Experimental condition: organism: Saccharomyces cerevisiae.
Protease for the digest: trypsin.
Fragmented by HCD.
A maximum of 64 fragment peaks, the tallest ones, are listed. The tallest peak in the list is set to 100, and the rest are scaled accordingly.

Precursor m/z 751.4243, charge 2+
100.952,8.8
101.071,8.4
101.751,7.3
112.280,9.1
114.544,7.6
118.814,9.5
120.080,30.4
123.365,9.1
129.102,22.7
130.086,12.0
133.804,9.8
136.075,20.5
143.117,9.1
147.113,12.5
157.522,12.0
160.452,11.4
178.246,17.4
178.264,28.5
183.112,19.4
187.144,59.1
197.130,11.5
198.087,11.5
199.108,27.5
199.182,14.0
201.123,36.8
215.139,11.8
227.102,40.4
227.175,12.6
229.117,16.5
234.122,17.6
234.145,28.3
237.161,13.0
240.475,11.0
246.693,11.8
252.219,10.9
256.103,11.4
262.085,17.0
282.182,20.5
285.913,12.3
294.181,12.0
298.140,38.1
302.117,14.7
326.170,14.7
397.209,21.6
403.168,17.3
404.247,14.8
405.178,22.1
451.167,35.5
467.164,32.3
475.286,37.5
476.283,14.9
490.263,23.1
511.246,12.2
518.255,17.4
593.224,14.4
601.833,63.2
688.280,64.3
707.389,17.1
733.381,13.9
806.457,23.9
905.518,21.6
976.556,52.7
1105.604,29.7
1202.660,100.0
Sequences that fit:
1. ISVPEAVVNWLFK | 99%
Chemical formula: C73H112N16O18; Explained intensity: 39%; Bonds covered: 9 of 12; Residues the ladder does not order: I1-S2, N9-L11
Fragment ions:
imm. F	120.080
y(1)-18	129.102
y(1)-17	130.086
y(1)	147.113
b(2)-18	183.112
b(2)	201.123
b(3)-18	282.182
y(2)	294.181
int. PEA	298.140
int. VPE	326.170
int. VPEA	397.209
y(10)(2+)	601.833
y(5)	707.389
y(6)	806.457
y(7)	905.518
y(8)	976.556
y(9)	1105.604
y(10)	1202.660